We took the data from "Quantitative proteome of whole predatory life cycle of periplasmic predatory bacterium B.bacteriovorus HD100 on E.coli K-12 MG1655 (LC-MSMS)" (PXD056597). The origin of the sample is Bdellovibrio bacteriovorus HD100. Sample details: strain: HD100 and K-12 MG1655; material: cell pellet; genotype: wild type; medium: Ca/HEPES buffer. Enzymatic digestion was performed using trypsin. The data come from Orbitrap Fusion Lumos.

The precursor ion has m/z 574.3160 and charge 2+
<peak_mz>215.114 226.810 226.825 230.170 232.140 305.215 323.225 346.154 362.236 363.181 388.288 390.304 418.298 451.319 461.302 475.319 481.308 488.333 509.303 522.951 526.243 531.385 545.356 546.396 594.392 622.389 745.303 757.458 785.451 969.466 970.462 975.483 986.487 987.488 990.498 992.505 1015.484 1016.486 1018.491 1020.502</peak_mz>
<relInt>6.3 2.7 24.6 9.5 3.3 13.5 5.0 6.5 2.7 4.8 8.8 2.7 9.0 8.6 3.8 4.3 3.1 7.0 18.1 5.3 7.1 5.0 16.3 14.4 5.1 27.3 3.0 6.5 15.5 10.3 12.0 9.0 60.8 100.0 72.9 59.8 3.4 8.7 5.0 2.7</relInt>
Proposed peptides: {"(+304.21)-GFLYMGR": 0.99}
Chemical formula: C47[13C]7H83N11[15N]2O12S
Calculated mass: 1146.6180 Da
Backbone bonds with an ion: 5 of 6
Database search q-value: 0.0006
From protein: Glutamine--fructose-6-phosphate aminotransferase [isomerizing] (glmS, Q6MHW0)
Protein's organism: Bdellovibrio bacteriovorus
Peak assignments:
y2-NH3: 215.114
y2: 232.140
tag ion: 305.215
y3-NH3: 346.154
b1: 362.236
y3: 363.181
a2: 481.308
b2: 509.303
y4: 526.243
a3: 594.392
b3: 622.389
a4: 757.458
b4: 785.451